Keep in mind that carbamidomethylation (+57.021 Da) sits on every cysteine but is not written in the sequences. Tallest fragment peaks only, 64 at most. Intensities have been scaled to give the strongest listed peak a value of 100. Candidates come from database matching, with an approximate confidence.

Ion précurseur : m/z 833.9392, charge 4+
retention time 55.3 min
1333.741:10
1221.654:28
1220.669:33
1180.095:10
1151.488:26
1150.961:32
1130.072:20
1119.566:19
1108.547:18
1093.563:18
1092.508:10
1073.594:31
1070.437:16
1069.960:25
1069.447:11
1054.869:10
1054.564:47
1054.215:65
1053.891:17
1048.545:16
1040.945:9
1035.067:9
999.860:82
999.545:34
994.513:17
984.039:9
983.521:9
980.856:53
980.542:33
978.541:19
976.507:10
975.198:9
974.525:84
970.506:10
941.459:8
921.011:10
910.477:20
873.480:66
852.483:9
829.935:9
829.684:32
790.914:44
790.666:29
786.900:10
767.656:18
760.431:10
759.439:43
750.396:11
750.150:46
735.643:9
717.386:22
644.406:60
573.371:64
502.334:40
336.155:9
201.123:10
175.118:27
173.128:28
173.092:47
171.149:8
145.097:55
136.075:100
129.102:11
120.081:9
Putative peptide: TAYGPNGMNKMVINHLEKLFVTNDAATILR selected as M+1 - 0.85 or something else - 0.15
Mods: none
Chemical formula: C147H239N41O43S2
Calculated monoisotopic mass: 3330.7217 Da
Share of listed intensity explained: 53%
Backbone bonds with an ion: 15 of 29
Protein: T-complex protein 1 subunit theta (CCT8, P50990)
Location: 45-74
Species: Homo sapiens
Observed mass: 3331.728 Da (M+1 peak)
What each peak is:
120.081: Imm-F
136.075: Imm-Y
145.097: a2
173.092: b2
173.128: VT-CO internal
175.118: y1
201.123: VT internal
336.155: b3
502.334: y4
573.371: y5
644.406: y6
759.439: y7
790.666: y28(4+)
790.914: y28(4+) 13C
852.483: y15(2+)
873.480: y8
921.011: y16(2+)
974.525: y9
980.542: y26(3+)
999.545: y27(3+)
1053.891: y28(3+)
1073.594: y10
1130.072: b20(2+)
1220.669: y11
1333.741: y12

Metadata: Organism(s): Homo sapiens. Digest: trypsin. Fragment ions were generated by HCD.